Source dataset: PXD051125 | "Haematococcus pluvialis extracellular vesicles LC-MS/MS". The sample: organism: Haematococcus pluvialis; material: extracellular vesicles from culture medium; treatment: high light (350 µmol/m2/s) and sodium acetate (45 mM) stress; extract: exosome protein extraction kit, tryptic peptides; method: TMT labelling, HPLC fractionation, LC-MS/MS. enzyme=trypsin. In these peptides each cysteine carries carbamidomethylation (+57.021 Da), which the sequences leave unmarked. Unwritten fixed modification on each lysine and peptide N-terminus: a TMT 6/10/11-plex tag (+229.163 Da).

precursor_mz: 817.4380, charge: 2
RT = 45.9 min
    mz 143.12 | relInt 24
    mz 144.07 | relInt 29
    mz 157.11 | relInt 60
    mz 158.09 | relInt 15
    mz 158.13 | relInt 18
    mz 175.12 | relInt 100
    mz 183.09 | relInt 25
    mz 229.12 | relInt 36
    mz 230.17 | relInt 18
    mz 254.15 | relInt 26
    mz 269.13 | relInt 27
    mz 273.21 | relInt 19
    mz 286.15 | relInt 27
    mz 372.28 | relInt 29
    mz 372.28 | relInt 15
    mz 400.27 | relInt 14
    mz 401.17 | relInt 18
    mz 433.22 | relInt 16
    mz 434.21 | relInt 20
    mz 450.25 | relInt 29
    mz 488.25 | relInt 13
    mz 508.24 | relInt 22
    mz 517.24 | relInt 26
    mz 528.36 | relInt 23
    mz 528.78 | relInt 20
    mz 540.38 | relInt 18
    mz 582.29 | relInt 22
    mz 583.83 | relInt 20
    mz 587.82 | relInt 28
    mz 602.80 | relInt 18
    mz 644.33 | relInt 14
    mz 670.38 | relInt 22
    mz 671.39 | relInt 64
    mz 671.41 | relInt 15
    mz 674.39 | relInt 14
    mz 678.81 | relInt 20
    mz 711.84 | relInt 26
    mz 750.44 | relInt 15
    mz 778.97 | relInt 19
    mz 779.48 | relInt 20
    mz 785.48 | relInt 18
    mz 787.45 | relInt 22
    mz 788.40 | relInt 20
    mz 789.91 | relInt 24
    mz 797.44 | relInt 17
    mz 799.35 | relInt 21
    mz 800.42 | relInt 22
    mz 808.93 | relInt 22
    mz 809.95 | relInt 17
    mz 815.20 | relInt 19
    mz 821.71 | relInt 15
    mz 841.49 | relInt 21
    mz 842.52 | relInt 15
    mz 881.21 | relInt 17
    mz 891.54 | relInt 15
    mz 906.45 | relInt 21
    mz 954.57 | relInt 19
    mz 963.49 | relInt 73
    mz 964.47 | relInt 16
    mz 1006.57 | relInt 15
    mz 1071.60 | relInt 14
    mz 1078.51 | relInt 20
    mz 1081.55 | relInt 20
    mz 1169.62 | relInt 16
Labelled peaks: {"175.12": "y1", "963.49": "y8", "671.39": "b5", "157.11": "y1-18", "450.25": "y3", "286.15": "y2-17", "808.93": "precursor-17^2", "841.49": "b7", "1078.51": "y9", "273.21": "a1", "954.57": "b8", "230.17": "whole tag", "433.22": "y3-17", "158.09": "y1-17", "372.28": "a2", "400.27": "b2"}
Candidates:
* AVGVDLGLDDFQR (99%)
Formula: C69[13C]4H117N18[15N]O23
Theoretical neutral mass: 1632.8674 Da
Protein match: dihydroxy-acid dehydratase (HaLaN_10901, A0A699YWZ4)
Location: 289-301
Residues the ladder does not order: A1-V2, G3-V4, L6-G7, F11-Q12